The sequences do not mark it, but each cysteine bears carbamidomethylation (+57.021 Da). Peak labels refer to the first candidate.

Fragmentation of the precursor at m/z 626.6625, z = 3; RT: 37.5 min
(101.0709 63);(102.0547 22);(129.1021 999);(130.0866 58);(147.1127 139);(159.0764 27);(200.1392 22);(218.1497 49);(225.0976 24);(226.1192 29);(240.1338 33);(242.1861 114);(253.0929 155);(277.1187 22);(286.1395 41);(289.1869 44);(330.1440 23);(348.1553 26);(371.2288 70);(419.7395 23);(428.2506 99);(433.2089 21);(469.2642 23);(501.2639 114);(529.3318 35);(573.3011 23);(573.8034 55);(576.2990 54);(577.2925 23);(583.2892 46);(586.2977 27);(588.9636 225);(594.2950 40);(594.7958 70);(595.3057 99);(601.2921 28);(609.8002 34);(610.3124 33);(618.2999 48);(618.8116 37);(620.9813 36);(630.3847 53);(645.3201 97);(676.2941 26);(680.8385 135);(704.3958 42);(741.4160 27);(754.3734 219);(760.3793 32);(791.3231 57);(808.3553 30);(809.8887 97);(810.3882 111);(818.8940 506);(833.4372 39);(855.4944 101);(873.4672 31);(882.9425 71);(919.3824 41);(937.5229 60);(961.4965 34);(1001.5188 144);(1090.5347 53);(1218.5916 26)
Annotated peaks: 147.1127 -> y1 +K, 218.1497 -> y2 +A, 289.1869 -> y3 +A, 576.2990 -> y6 +SAE, 704.3958 -> y7 +K, 833.4372 -> y8 +E, 961.4965 -> y9 +Q, 1090.5347 -> y10 +E, 1218.5916 -> y11 +Q, 609.8002 -> y11^2, 645.3201 -> y12^2 +A, 680.8385 -> y13^2 +A, 754.3734 -> y14^2 +F, 818.8940 -> y15^2 +E, 882.9425 -> y16^2 +K, 588.9636 -> y16^3, 242.1861 -> b2 +IK, 371.2288 -> b3 +E, 129.1021 -> y1-H2O, 130.0866 -> y1-NH3, 200.1392 -> y2-H2O, 601.2921 -> y11-NH3^2, 809.8887 -> y15-H2O^2, 810.3882 -> y15-NH3^2, 620.9813 -> precursor-NH3^3, 159.0764 -> SA internal, 277.1187 -> EF internal, 330.1440 -> EFA-H2O internal, 348.1553 -> EFA internal, 101.0709 -> imm Q, 102.0547 -> imm E
Peptide matches:
- IKEFAAQEQEKSAEAAK	90%
Modified residues: none
Formula: C81H132N22O29
Monoisotopic mass: 1876.9531 Da
Precursor mass error: +6.7 ppm
Backbone bonds with an ion: 14 of 16
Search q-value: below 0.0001
Order taken from the database: S12-E14

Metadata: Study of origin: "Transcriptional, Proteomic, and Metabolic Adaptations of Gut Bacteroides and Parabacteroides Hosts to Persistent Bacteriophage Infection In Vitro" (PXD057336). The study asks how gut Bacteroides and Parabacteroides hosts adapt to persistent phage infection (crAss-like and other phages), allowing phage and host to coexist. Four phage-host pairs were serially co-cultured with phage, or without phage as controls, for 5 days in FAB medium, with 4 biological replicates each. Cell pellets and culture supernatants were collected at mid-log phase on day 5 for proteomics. The digesting enzyme was trypsin. For these measurements the instrument was Orbitrap Exploris 480 and fragmentation was done by HCD.